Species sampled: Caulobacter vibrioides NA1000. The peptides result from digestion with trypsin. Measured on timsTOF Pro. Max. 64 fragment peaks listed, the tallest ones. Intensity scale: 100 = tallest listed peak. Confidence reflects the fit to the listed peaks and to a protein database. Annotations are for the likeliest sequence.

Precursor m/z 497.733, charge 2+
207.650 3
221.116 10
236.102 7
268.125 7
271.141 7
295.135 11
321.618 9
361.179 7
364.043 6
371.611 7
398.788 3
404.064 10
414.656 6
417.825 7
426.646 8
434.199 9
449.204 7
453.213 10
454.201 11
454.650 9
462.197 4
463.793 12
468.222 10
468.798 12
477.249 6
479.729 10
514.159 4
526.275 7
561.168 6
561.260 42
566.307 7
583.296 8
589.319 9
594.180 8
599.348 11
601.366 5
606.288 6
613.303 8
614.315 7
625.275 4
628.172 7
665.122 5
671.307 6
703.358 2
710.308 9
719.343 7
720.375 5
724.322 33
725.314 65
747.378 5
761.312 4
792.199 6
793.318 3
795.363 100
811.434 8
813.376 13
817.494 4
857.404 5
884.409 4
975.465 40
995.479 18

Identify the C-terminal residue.
Arginine (R).

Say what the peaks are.
361.179 = y3+, 561.260 = y5+, 724.322 = y6+, 795.363 = y7+, 271.141 = b3+, 434.199 = b4+, 453.213 = y8-H2O++

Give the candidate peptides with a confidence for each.
AQAYAEGER - 90%

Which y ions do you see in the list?
y3, y5, y6 and y7.

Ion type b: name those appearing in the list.
b3 and b4.

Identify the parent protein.
Protein FlbE (flbE, Q04953), residues 42 to 50.